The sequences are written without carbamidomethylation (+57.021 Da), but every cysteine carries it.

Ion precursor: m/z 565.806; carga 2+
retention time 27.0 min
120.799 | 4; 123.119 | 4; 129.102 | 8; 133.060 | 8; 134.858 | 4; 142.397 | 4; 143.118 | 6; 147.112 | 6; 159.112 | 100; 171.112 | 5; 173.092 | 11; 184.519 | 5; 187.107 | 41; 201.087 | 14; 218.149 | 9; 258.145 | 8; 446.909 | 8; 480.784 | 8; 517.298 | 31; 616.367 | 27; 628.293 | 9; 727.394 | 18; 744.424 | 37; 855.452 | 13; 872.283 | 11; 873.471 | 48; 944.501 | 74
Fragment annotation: y_1-H2O 129.102, int VA-CO 143.118, y_1 147.112, a_2 159.112, int VA 171.112, int AE-CO 173.092, b_2 187.107, int AE 201.087, y_2 218.149, b_3 258.145, y_5 517.298, y_6 616.367, y_7-NH3 727.394, y_7 744.424, y_8-H2O 855.452, y_8 873.471, y_9 944.501
Likeliest peptide: SVAEQVAEVAK [99%]
Modifications: none | Calculated monoisotopic mass: 1129.5979 Da | Explained intensity: 88% | Cleavages seen: 7 of 10 | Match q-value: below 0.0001 | Taxon: Staphylococcus aureus | Measured neutral mass: 1129.597 Da | Order not shown by the fragments: S1-V2, A7-V9

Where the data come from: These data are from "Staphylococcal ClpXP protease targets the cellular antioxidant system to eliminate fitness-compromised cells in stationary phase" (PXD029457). Species sampled: Staphylococcus aureus. The proteins were cleaved with trypsin. Mass spectrometer: Orbitrap Fusion Lumos.